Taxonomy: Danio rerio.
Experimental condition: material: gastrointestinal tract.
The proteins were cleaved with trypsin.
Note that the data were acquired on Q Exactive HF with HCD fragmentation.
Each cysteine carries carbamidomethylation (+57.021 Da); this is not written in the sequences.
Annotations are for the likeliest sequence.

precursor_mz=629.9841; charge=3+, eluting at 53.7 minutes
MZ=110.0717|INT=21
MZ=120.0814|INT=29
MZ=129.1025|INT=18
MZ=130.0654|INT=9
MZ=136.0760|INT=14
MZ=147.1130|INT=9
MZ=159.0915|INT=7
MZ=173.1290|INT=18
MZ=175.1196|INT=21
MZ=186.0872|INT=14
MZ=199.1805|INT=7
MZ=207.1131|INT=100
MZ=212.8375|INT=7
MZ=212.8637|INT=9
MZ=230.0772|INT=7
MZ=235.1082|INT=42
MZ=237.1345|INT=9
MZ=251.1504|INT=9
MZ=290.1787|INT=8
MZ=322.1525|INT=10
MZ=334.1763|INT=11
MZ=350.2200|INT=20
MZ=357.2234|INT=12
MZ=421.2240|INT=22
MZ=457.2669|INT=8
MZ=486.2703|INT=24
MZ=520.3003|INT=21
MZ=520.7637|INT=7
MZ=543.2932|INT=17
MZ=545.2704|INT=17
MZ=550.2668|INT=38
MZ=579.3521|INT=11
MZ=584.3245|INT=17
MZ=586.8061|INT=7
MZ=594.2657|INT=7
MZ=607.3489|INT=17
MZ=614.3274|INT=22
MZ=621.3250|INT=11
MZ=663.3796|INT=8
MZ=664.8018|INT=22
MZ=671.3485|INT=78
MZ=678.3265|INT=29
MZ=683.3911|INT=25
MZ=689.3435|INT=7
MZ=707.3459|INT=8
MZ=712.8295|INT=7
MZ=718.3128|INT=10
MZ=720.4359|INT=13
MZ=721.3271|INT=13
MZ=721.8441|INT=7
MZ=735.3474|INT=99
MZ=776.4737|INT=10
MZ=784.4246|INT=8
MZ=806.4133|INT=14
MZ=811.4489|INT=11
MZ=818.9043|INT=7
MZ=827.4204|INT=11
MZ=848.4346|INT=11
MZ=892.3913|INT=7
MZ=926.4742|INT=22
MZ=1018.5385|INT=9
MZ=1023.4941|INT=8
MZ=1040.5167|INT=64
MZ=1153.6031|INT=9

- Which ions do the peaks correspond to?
  110.0717 = imm H, 120.0814 = imm F, 175.1196 = y1, 186.0872 = GQ internal, 207.1131 = a2, 230.0772 = DN internal, 235.1082 = b2, 237.1345 = HV internal, 251.1504 = IH internal, 322.1525 = y2, 334.1763 = b3, 350.2200 = VIH internal, 357.2234 = y3-CH4SO, 421.2240 = y3, 486.2703 = y4-CH4SO, 520.7637 = b9^2, 550.2668 = y4, 584.3245 = b5, 614.3274 = y5-CH4SO, 671.3485 = y6-CH4SO, 678.3265 = y5, 683.3911 = b6, 712.8295 = y12-NH3^2, 735.3474 = y6, 811.4489 = b7, 818.9043 = y14-NH3^2, 827.4204 = y14^2, 848.4346 = y7, 926.4742 = b8, 1023.4941 = b9-NH3, 1040.5167 = b9, 1153.6031 = b10

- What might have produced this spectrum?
  SFVIHVQDNLGQEVM[Oxidation]R
Reliability: 99%
Could also be: n/a

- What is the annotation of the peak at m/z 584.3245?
  m/z 584.3245 is labelled b5, which refers to the first 5 residues (SFVIH), charge 1+.

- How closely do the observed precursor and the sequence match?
  Theoretical m/z = 629.9842, thus error = -0.2 ppm.

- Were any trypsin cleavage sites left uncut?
  No.